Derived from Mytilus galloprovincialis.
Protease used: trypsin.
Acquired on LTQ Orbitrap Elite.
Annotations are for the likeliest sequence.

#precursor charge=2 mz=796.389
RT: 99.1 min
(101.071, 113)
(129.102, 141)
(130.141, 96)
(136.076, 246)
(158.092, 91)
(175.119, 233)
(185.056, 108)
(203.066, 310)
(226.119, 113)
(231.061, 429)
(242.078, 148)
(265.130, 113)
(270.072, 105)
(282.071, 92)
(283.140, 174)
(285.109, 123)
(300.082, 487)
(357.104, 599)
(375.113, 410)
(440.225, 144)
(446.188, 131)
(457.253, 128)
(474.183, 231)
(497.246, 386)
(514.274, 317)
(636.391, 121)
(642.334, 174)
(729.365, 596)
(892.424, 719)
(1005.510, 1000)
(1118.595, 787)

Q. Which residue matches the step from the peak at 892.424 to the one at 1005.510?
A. Observed 113.086, residue mass 113.084, matched to leucine or isoleucine (L/I).

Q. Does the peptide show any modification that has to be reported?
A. No, there is none to report.

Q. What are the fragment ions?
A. y_1 +R = 175.119, y_4 +PQG = 457.253, y_5 +G = 514.274, y_6 +Q = 642.334, y_7 +S = 729.365, y_8 +Y = 892.424, y_9 +L = 1005.510, y_10 +I = 1118.595, b_2 +DD = 231.061, b_4 +SG = 375.113, b_5 +V = 474.183, y_1-17 = 158.092, y_4-17 = 440.225, y_5-17 = 497.246, b_3-18 = 300.082, b_4-18 = 357.104, a_2 = 203.066, a_5 = 446.188, int(PQ) = 226.119, int(QGP) = 283.140, imm Q = 101.071, imm Y = 136.076

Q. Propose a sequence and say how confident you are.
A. DDSGVILYSQGPQGR
Match probability: 99%
Close rivals: none in contention

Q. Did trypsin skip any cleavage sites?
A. Missed cleavages: none.

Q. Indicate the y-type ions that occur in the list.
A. y1, y4, y5, y6, y7, y8, y9 and y10.

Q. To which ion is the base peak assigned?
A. The peak at m/z 1005.510 is the ion y_9, which here means the last 9 residues (LYSQGPQGR), charge 1+.